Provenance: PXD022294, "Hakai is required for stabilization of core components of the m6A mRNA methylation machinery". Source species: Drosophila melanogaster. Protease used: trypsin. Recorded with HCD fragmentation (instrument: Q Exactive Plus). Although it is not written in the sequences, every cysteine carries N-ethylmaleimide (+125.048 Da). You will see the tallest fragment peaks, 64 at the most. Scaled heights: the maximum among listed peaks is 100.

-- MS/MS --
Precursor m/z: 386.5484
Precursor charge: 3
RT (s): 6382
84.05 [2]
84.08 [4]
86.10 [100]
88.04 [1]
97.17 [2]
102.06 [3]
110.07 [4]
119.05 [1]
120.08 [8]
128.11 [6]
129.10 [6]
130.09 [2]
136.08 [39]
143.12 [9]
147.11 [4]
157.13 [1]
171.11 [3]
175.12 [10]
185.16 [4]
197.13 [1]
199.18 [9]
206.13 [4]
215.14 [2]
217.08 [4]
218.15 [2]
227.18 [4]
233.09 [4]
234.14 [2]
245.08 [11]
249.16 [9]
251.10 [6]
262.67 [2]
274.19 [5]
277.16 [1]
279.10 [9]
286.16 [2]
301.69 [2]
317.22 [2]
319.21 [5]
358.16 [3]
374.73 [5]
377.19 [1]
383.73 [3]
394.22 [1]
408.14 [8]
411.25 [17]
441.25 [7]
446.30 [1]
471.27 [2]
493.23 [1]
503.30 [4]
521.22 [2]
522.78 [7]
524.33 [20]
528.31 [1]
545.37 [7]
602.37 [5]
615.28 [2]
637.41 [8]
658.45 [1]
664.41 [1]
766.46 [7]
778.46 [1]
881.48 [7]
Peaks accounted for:
84.05 → imm. E-H2O
86.10 → imm. L/I
88.04 → imm. D
102.06 → imm. E
110.07 → imm. H
136.08 → imm. Y
175.12 → y1
199.18 → int(II-CO)
206.13 → y3(2+)
217.08 → int(DE-CO)
227.18 → int(II)
245.08 → int(DE)
249.16 → a2
251.10 → int(YD-CO)
262.67 → y4(2+)
274.19 → y2
277.16 → b2
279.10 → int(YD)
319.21 → y5(2+)
358.16 → int(DEI)
374.73 → y6-H2O(2+)
383.73 → y6(2+)
394.22 → y3-NH3
408.14 → int(YDE)
411.25 → y3
441.25 → y7(2+)
493.23 → a4
521.22 → b4
522.78 → y8(2+)
524.33 → y4
637.41 → y5
766.46 → y6
881.48 → y7
Rank 1: IYDEIIHVR
Est. probability: 0.99
Close rivals: none found
PTMs: none | Calculated monoisotopic mass: 1156.6241 Da | Error: -0.6 ppm | Matched intensity: 78% | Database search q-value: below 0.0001 | Protein: Tapas, isoform B (tapas, Q0E910) | Residues: 1107-1115 | Protein's organism: Drosophila melanogaster